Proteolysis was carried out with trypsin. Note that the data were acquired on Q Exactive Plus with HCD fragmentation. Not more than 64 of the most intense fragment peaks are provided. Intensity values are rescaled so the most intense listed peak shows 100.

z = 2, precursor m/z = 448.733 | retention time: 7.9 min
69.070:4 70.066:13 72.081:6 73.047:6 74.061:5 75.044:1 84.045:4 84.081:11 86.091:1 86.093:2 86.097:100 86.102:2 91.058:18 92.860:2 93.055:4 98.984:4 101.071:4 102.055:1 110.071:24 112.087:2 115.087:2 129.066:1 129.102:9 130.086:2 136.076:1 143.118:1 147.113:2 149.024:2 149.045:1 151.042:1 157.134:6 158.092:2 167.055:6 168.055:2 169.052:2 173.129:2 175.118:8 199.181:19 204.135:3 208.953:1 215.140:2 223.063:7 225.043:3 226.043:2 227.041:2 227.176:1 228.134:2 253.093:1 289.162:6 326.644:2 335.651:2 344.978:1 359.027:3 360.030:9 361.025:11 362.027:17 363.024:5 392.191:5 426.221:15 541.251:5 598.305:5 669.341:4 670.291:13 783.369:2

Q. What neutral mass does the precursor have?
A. First m/z − 1.00728, then × 2: 895.451 Da.

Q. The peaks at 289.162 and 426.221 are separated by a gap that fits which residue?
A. The separation is 137.059, consistent with histidine (H) at residue mass 137.059.

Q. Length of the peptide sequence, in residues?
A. Number of residues: 8.

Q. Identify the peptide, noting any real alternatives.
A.
- IIEDHGGR 99%

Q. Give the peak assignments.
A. 86.097 imm L/I, 110.071 imm H, 199.181 a2, 426.221 y4, 670.291 y6, 175.118 y1, 289.162 y3, 392.191 y7^2+, 541.251 y5, 84.045 imm E-H2O, 335.651 y6^2+, 326.644 y6-H2O^2+, 158.092 y1-NH3, 783.369 y7, 112.087 imm R-NH3, 102.055 imm E, 253.093 DH internal, 227.176 b2

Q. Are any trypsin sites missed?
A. None.

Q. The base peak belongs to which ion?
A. The ion at m/z 86.097 is imm L/I, corresponding to the immonium ion of leucine or isoleucine.

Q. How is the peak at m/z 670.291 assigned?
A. It is y6 at m/z 670.291: the last 6 residues (EDHGGR), charge 1+.